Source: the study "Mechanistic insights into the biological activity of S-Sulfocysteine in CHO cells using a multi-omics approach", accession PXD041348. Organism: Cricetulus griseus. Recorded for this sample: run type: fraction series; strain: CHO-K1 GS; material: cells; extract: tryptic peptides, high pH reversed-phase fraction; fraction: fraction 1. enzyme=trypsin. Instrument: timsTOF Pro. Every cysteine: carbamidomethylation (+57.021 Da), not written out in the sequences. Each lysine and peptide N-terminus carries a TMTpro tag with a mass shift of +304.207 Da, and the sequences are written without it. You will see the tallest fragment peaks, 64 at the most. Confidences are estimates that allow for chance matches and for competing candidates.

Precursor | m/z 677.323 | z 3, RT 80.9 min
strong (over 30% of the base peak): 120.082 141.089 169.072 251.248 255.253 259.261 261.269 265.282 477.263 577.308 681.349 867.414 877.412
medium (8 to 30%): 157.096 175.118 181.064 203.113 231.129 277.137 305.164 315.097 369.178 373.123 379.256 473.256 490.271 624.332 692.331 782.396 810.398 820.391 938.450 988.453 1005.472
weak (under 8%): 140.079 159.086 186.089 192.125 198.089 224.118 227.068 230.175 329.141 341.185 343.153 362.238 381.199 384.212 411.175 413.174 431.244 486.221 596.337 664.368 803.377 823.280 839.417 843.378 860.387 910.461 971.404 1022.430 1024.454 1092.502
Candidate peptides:
1) GDFGEGASQGQDSPAFR [99%]
Modified residues: only the fixed ones
Share of listed intensity explained: 47%
Measured neutral mass: 2028.947 Da
Interpreted peaks: 120.08 = immonium F, 175.12 = y1, 362.24 = b1, 477.26 = b2, 490.27 = y4, 577.31 = y5, 596.34 = a3, 624.33 = b3, 681.35 = b4, 692.33 = y6, 782.40 = a5, 810.40 = b5, 820.39 = y7, 839.42 = a6, 860.39 = y8-NH3, 867.41 = b6, 877.41 = y8, 910.46 = a7, 938.45 = b7, 988.45 = y9-NH3, 1005.47 = y9, 1092.50 = y10